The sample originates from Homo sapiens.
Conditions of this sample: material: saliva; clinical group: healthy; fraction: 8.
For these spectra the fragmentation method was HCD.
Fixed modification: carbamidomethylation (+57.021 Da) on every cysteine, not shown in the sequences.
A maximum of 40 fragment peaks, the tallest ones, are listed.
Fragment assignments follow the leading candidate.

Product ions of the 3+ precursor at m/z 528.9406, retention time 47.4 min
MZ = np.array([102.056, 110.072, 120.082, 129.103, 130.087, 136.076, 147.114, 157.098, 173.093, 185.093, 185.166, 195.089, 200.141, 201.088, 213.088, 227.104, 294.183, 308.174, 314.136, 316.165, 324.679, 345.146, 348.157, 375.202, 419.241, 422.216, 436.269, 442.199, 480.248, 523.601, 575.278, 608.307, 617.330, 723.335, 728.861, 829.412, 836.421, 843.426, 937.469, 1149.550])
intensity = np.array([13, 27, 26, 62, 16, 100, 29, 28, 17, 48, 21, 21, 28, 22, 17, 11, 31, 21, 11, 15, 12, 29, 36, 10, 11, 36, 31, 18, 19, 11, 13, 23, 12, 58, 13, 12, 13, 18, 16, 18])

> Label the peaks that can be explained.
y1 = 147.114; y2 = 294.183; y4 = 480.248; y5 = 608.307; y6 = 723.335; y7 = 836.421; y8 = 937.469; y10 = 1149.550; y10^2 = 575.278; y13^2 = 728.861; b4 = 436.269; b6^2 = 324.679; b7^2 = 375.202; y1-H2O = 129.103; y1-NH3 = 130.087; b4-NH3 = 419.241; b6-NH3^2 = 316.165; int. LGH = 308.174; int. PDT = 314.136; imm E = 102.056; imm H = 110.072; imm F = 120.082

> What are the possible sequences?
  KLGHPDTLN(+0.98)QGEFK (highly likely)

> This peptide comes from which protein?
Protein S100-A9 (S100A9, P06702), residues 25 to 38.

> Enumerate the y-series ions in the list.
y1, y2, y4, y5, y6, y7, y8, y10 and y13.

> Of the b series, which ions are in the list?
b4, b6 and b7.